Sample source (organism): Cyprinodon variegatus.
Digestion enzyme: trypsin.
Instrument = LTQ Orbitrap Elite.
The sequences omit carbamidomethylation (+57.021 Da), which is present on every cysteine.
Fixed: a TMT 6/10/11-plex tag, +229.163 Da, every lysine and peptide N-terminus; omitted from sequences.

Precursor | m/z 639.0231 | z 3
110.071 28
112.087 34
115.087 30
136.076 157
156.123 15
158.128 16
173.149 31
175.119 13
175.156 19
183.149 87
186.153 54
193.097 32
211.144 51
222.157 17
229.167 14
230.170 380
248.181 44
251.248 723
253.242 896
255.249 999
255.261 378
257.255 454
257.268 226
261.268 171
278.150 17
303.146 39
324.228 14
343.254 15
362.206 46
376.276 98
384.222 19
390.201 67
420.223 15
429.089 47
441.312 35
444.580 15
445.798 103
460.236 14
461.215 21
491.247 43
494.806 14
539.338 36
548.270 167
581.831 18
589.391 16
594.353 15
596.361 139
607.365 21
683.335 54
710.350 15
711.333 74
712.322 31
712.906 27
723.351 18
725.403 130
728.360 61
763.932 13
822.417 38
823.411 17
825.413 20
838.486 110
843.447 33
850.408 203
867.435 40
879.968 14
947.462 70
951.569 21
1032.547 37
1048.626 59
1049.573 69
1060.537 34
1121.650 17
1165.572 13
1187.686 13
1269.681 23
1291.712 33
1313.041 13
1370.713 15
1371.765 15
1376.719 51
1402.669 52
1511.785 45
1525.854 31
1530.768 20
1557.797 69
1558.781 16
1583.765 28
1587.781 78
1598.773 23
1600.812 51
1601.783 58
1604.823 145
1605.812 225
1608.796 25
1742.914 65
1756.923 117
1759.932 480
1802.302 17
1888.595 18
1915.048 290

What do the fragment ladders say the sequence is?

The precursor at m/z 639.0231 with charge 3+ has a neutral mass of 1914.047 Da.

We read the y series from the C-terminus, starting from water plus a proton (19.018):
y1 376.276: +357.258 = K(+229.16)
y2 539.338: +163.062 = Y
y3 596.361: +57.023 = G
y4 725.403: +129.042 = E
y5 838.486: +113.083 = L/I
y6 951.569: +113.083 = L/I
y7 1048.626: +97.057 = P
y ion 1525.854: +477.228 = a gap of unknown composition
MH+ minus the last y ion: 389.20 = C(+57.02) with the terminal +229.16

b-ion series, N-terminus onward, starting at 1.007 (a proton):
b1 390.201: +389.194 = C(+57.02) with the terminal +229.16
b2 491.247: +101.046 = T
b3 548.270: +57.023 = G
b4 711.333: +163.063 = Y
b5 867.435: +156.102 = R
b ion 1376.719: +509.284 = a gap of unknown composition
From the last b ion to the whole peptide (MH+, less water): 520.33 = a mass that would fit K(+229.16) + Y

Matched peptide: CTGYRPILEGYK. Calculated mass: 1914.044 Da. The steps do not tell L from I, so the letters chosen there are not shown by the ladders.

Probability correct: 99%
Assignments: 112.087 -> imm R-17; 136.076 -> imm Y; 230.170 -> tag ion; 362.206 -> a1; 376.276 -> y1; 390.201 -> b1; 491.247 -> b2; 539.338 -> y2; 548.270 -> b3; 594.353 -> y8-17^2; 596.361 -> y3; 683.335 -> a4; 711.333 -> b4; 712.906 -> y10^2; 725.403 -> y4; 838.486 -> y5; 850.408 -> b5-17; 867.435 -> b5; 947.462 -> b6-17; 951.569 -> y6; 1048.626 -> y7; 1060.537 -> b7-17; 1376.719 -> b10; 1525.854 -> y11; 1915.048 -> precursor